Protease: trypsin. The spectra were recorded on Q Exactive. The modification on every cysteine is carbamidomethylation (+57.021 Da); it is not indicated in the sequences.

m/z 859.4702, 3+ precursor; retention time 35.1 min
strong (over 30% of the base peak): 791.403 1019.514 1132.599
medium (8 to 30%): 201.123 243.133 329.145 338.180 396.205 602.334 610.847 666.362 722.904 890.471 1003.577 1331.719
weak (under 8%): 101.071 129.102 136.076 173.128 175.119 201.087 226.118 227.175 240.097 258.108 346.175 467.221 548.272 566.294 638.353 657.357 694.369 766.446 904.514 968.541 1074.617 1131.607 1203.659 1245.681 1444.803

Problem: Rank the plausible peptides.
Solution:
#1 VTYTTKPIVAEQIIEVPQVEYR	99%

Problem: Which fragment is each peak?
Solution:
101.07	imm(Q)
136.08	imm(Y)
173.13	a2
175.12	y1
201.09	int(AE)
201.12	b2
226.12	int(PQ)
227.18	int(II)
240.10	int(EQ-H2O)
243.13	int(IE)
258.11	int(EQ)
329.15	int(AEQ)
338.18	y2
346.18	b3-H2O
396.21	y6(2+)
467.22	y3
548.27	b5-H2O
566.29	y4
602.33	b11(2+)
638.35	int(PIVAEQ)
657.36	b12-H2O(2+)
666.36	b12(2+)
694.37	b6
722.90	b13(2+)
791.40	y6
890.47	y7
904.51	b8
1003.58	b9
1019.51	y8
1074.62	b10
1132.60	y9
1203.66	b11
1245.68	y10
1331.72	b12
1444.80	b13

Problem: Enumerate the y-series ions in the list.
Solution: y1, y2, y3, y4, y6, y7, y8, y9 and y10.

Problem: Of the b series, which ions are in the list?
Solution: b2, b6, b8, b9, b10, b11, b12 and b13.